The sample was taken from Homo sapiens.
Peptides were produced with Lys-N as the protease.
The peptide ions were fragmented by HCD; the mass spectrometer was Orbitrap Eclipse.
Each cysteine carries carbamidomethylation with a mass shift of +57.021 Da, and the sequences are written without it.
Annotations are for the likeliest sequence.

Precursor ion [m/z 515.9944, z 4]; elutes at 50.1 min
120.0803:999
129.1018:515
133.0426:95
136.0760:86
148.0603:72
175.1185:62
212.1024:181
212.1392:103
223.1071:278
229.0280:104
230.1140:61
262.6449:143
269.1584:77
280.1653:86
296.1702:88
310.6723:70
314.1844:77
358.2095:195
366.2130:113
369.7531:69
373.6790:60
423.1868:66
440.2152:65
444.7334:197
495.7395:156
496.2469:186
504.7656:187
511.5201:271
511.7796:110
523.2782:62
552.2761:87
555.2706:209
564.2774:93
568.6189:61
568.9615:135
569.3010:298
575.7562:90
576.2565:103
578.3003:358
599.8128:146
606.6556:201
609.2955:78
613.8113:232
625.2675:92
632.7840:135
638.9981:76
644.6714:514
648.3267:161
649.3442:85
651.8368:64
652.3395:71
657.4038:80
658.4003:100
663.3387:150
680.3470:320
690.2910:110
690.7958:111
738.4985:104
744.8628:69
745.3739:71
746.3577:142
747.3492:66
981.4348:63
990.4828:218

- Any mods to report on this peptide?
  None to report.

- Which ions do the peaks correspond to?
  269.1584 = y2 | 366.2130 = y3 | 609.2955 = y5 | 746.3577 = y6 | 373.6790 = y6++ | 990.4828 = y8 | 495.7395 = y8++ | 575.7562 = y9++ | 632.7840 = y10++ | 690.2910 = y11++ | 358.2095 = b3 | 569.3010 = b5 | 212.1392 = b2-H2O | 552.2761 = b5-NH3 | 576.2565 = b10-NH3++ | 440.2152 = int PNLD | 625.2675 = int PFHDQ | 120.0803 = imm F | 133.0426 = imm C(cam) | 690.7958 = y11++ isotope

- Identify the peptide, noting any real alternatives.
  1. KTQPNLDNCPFHDQPHL - 99%

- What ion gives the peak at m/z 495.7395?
  The ion observed at m/z 495.7395 is y8++. It represents the last 8 residues (PFHDQPHL), charge 2+.

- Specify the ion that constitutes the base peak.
  It is imm F at m/z 120.0803: the immonium ion of phenylalanine.

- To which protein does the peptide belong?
  Cystatin-C (CST3, P01034), residues 101 to 117.